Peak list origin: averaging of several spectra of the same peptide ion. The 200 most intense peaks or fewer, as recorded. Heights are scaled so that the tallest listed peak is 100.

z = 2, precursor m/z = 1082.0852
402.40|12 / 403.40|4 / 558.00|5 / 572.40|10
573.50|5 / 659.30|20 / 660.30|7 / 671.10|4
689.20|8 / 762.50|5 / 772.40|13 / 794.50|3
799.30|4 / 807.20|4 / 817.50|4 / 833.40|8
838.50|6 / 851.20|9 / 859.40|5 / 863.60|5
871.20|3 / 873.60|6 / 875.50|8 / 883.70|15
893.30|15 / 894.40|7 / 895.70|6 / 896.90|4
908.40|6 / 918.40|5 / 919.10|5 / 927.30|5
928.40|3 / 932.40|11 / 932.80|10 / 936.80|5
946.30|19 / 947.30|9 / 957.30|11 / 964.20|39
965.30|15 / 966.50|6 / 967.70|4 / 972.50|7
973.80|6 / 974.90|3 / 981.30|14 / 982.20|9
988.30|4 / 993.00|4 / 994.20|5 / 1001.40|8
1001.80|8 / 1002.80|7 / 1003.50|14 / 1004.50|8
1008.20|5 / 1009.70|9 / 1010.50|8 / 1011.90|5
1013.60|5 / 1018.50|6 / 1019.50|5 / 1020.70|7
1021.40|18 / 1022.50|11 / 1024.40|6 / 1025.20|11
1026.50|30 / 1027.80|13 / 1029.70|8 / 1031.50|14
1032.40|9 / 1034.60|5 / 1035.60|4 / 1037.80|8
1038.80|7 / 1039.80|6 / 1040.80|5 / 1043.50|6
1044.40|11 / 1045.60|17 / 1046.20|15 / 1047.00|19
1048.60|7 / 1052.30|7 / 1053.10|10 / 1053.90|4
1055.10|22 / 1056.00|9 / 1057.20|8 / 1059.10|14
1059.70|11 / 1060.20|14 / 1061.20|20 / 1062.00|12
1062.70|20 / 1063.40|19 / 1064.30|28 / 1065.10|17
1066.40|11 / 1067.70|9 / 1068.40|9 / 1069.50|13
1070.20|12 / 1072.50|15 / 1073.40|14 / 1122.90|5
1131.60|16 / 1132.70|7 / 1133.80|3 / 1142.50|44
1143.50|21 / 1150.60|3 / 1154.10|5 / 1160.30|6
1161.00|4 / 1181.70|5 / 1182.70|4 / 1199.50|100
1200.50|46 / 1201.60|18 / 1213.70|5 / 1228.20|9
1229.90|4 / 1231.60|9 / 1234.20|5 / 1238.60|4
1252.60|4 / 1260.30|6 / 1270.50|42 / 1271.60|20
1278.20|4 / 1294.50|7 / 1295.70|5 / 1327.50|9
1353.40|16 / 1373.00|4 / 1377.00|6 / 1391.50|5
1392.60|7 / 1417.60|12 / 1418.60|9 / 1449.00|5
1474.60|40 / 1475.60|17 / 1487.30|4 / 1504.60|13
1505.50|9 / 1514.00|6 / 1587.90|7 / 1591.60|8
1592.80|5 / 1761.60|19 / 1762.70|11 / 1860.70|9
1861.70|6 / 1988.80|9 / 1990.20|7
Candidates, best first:
1. YLADLLGFAGPLC[+57.0215]ISGIVQR (confidence 0.99)
Monoisotopic mass: 2162.1558 Da; Bonds covered: 13 of 19; From protein: ATP-binding cassette sub-family C member 9 (Abcc9, Q63563); Order not shown by the fragments: Y1-L6, G16-I17
Fragment matches:
572.40	y_5
659.30	y_6
772.40	y_7
932.40	y_8
1045.60	y_9
1142.50	y_10
1199.50	y_11
1270.50	y_12
1417.60	y_13
1474.60	y_14
689.20	b_6
893.30	b_8
964.20	b_9
1021.40	b_10
1231.60	b_12
1391.50	b_13
1504.60	b_14
1591.60	b_15
1761.60	b_17
1860.70	b_18
1988.80	b_19
1252.60	y_12-H2O
671.10	b_6-H2O
875.50	b_8-H2O
946.30	b_9-H2O
1003.50	b_10-H2O
573.50	y_5 M+1
660.30	y_6 M+1
894.40	b_8 M+1
947.30	b_9-H2O M+1
965.30	b_9 M+1
1004.50	b_10-H2O M+1
1022.50	b_10 M+1
1143.50	y_10 M+1
1200.50	y_11 M+1
1271.60	y_12 M+1
1418.60	y_13 M+1
1475.60	y_14 M+1
1505.50	b_14 M+1
1762.70	b_17 M+1
1861.70	b_18 M+1

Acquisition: Species sampled: Rattus norvegicus. The peptide ions were fragmented by CID. Fragment m/z values are accurate only to about 0.5.